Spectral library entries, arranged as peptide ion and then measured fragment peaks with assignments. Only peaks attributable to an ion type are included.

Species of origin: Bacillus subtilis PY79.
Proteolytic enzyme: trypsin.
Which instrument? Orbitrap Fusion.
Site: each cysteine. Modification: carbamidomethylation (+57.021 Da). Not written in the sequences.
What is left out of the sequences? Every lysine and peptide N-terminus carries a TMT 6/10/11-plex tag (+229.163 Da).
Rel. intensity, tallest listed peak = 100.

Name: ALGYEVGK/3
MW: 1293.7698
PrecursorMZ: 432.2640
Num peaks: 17
102.055 10 imm(E)
136.076 33 imm(Y)
230.171 28 whole tag
273.213 10 a1
301.208 25 b1
376.277 16 y1
386.298 7 a2
414.293 28 b2
443.319 4 a3
471.314 100 b3
532.367 28 y3
606.383 47 a4
634.378 52 b4
643.399 6 y4-H2O
661.410 3 y4
735.426 21 a5
763.420 35 b5
Confidence: 0.98

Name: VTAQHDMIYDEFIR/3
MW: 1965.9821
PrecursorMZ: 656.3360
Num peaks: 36
101.071 4 imm(Q)
110.071 52 imm(H)
120.081 6 imm(F)
136.075 7 imm(Y)
158.093 3 y1-NH3
175.119 15 y1
230.171 37 whole tag
245.077 4 internal DE
253.094 15 internal HD
271.177 4 y2-NH3
279.098 4 internal YD
301.244 7 a1
329.239 15 b1
375.212 4 b5-NH3 2+
383.725 12 b5 2+
392.146 4 internal DEF
408.141 8 internal YDE
418.245 4 y3-NH3
430.288 17 b2
432.232 4 b6-H2O 2+
432.726 11 b6-NH3 2+
435.273 9 y3
473.330 9 a3
483.314 4 b3-H2O
501.325 37 b3
564.316 29 y4
601.389 15 a4
629.384 70 b4
679.343 11 y5
842.407 35 y6
881.470 100 b6
955.491 23 y7
1012.511 10 b7
1086.531 31 y8
1201.559 26 y9
1338.620 5 y10
Confidence: 0.99

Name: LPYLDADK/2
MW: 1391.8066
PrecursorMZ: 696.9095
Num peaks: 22
136.076 7 imm(Y)
230.171 100 whole tag
315.261 34 a1
343.256 28 b1
374.209 2 internal PYL
376.277 37 y1
440.309 2 b2
489.236 4 internal PYLD
491.305 6 y2
562.342 20 y3
575.378 2 a3
603.373 4 b3
675.301 2 internal PYLDAD
677.369 11 y4
716.456 3 b4
790.452 9 y5
831.486 9 b5
953.517 6 y6
1017.550 4 b7
1032.560 2 y7-H2O
1050.570 36 y7
1392.819 14 p
Confidence: 0.99